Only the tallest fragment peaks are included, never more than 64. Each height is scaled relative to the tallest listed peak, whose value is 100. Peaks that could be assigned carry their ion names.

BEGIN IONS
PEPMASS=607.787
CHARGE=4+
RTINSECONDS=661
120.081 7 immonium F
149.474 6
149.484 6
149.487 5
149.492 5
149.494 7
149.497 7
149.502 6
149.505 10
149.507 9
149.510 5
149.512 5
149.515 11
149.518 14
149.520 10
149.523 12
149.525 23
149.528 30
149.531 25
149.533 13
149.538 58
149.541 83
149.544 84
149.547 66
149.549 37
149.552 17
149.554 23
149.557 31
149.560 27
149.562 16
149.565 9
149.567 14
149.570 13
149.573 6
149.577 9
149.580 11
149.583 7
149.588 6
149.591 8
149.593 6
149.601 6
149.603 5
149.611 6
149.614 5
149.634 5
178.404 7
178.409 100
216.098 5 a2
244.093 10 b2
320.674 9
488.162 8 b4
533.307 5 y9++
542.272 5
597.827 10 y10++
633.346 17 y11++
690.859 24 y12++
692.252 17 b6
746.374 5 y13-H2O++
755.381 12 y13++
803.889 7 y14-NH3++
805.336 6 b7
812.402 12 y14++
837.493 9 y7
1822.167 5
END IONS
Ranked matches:
1. NEDEFGLNEDAEDLPHQTKVK 90%
Mods: none
Chemical formula: C103H158N28O40
Cleavages seen: 10 of 20
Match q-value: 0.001
Measured neutral mass: 2427.119 Da
Order taken from the database: N1-E2, D3-E4, F5-G6, D13-L14, P15-K21

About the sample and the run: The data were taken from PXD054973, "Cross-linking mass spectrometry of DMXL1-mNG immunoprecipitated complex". Derived from Homo sapiens. Experimental condition: strain: U2OS; material: cells; genotype: DMXL1-mNeonGreen tagged; extract: anti-mNeonGreen immunoprecipitate, DSSO cross-linked peptides. The proteins were cleaved with trypsin. Spectra from Orbitrap Fusion Lumos, fragmentation method HCD.